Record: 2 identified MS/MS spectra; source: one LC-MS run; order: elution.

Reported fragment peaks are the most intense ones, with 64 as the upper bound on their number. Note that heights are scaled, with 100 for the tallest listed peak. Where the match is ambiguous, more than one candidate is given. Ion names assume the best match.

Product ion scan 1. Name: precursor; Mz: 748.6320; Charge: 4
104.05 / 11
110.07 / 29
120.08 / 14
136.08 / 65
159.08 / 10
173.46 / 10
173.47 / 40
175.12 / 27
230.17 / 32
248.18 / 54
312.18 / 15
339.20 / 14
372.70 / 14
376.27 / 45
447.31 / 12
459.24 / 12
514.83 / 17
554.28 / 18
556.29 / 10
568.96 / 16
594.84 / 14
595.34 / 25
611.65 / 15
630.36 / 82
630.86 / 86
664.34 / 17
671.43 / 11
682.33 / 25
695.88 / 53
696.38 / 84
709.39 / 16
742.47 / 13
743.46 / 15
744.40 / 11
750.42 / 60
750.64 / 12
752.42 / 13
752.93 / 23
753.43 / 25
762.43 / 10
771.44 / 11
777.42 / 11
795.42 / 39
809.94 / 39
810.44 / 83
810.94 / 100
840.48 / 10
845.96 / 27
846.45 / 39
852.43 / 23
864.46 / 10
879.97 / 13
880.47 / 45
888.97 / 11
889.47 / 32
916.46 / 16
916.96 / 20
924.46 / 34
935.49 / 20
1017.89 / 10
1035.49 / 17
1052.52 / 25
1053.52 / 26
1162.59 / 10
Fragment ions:
104.05  imm. M
110.07  imm. H
136.08  imm. Y
175.12  y1
230.17  intact tag
312.18  y2
514.83  b5(2+)
554.28  y4
594.84  b6(2+)
630.36  b7(2+)
630.86  b7(2+) isotope
682.33  y5
695.88  b8(2+)
696.38  b8(2+) isotope
752.42  b9(2+)
752.93  b9(2+) isotope
753.43  b9(2+) 2nd isotope
795.42  y6
809.94  b10(2+)
879.97  b12-H2O(2+)
888.97  b12(2+)
924.46  y7
1035.49  y8-NH3
1052.52  y8
1053.52  y8 isotope
Candidates:
  [TMT6plex]-K[TMT6plex]LQAEC[Carbamidomethyl]AMIDASYQELQNQHR, probability 0.99
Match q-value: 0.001
Residues whose order the peaks leave open: K1-E5, A11-S12, N18-Q19

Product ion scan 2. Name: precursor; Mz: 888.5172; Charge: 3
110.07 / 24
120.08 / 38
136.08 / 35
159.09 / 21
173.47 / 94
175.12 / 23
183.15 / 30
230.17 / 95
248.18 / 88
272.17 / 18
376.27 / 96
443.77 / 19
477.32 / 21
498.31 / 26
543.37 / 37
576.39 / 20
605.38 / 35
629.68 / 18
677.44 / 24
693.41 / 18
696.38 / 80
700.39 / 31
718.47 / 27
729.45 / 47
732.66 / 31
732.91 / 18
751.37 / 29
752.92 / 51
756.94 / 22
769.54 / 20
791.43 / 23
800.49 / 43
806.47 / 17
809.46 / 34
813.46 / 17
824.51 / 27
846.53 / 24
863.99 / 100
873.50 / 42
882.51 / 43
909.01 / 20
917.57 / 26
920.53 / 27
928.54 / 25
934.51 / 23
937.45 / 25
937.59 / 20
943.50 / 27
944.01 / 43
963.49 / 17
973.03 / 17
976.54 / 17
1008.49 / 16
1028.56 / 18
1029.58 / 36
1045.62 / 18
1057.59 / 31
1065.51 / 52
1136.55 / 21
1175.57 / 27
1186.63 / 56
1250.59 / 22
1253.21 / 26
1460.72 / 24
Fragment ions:
110.07  imm. H
120.08  imm. F
230.17  intact tag
376.27  y1
498.31  b4(2+)
576.39  y3
677.44  y4
700.39  b7(2+)
756.94  b8(2+)
806.47  b9(2+)
824.51  y5
863.99  b10(2+)
882.51  prec-H2O(3+)
920.53  b11(2+)
937.59  y6
Candidates:
  [TMT6plex]-HRK[TMT6plex]DEFQLVDIFTSLK[TMT6plex], probability 0.98
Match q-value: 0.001
Residues whose order the peaks leave open: H1-D4, E5-Q7, S14-L15

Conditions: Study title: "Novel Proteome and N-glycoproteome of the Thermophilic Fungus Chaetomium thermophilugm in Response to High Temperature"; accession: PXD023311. Biological source: Thermochaetoides thermophila. Conditions of this sample: strain: CGMCC 3.17990; material: mycelium; medium: CCM medium; time: 3 days growth; temperature: 30, 50 and 55 °C mixed in one TMT set; fraction: 3. The proteins had been digested by trypsin. Data were collected with HCD fragmentation on Q Exactive Plus.